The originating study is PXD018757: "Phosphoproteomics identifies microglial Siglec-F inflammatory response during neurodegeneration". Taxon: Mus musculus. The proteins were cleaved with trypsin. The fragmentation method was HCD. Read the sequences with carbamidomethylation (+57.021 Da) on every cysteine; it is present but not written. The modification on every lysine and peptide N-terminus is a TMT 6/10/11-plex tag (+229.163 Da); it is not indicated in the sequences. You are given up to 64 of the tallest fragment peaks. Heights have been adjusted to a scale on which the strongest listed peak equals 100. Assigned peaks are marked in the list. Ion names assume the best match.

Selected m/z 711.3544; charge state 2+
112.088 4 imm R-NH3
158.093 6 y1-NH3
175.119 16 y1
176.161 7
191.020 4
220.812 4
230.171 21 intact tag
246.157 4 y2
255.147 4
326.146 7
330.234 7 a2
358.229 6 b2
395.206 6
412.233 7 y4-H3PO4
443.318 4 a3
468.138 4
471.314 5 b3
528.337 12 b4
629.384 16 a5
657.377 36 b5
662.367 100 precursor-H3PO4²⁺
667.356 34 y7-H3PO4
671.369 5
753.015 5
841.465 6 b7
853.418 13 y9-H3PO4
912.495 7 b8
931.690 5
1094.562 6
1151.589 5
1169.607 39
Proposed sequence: GALGEPSAPS[Phospho]AR, 98%
Cleavages seen: 8 of 11
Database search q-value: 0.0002
From protein: Centriole, cilia and spindle-associated protein (Ccsap, Q8QZT2)
Residues: 70-81
Measured neutral mass: 1420.694 Da